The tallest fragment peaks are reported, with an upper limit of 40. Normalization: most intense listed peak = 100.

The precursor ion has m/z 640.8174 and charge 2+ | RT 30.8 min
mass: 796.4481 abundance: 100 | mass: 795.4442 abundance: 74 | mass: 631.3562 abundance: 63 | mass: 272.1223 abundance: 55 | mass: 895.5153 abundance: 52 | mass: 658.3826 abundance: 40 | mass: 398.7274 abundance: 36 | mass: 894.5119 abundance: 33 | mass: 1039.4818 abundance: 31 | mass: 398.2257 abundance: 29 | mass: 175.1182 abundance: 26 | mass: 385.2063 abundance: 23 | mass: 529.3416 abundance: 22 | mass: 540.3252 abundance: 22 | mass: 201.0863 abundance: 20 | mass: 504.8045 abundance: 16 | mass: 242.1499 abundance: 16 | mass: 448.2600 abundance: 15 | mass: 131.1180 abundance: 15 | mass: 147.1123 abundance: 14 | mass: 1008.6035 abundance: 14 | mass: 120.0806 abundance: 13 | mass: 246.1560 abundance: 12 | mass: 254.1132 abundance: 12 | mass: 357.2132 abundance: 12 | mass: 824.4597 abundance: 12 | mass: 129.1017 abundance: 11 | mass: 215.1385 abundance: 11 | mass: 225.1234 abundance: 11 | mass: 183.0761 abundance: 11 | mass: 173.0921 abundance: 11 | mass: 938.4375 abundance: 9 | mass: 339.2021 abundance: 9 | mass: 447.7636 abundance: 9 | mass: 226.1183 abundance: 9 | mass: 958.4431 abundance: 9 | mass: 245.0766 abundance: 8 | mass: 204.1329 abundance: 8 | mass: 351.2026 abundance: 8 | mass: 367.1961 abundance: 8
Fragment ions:
120.0806 → imm F
129.1017 → y1-H2O
147.1123 → y1
204.1329 → y2
225.1234 → b2-NH3
242.1499 → b2
351.2026 → y3
938.4375 → y8
1039.4818 → y9
Suggested sequence: IQTEC[Carbamidomethyl]GQLFGK
Confidence in the match: highly likely, 90%
Modified residues: carbamidomethylation on C5
Calculated mass: 1279.6231 Da
Bonds covered: 5 of 10
Species: Caenorhabditis elegans
Measured neutral mass: 1279.620 Da
Order not shown by the fragments: I1-Q2, E4-L8

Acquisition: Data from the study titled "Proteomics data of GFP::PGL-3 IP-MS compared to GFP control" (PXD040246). Species of origin: Caenorhabditis elegans. Sample details: material: embryos; treatment: heat stress (26 °C); extract: GFP-Trap immunoprecipitation. Proteins were digested with trypsin. Spectra were recorded on Orbitrap Exploris 480 using HCD fragmentation.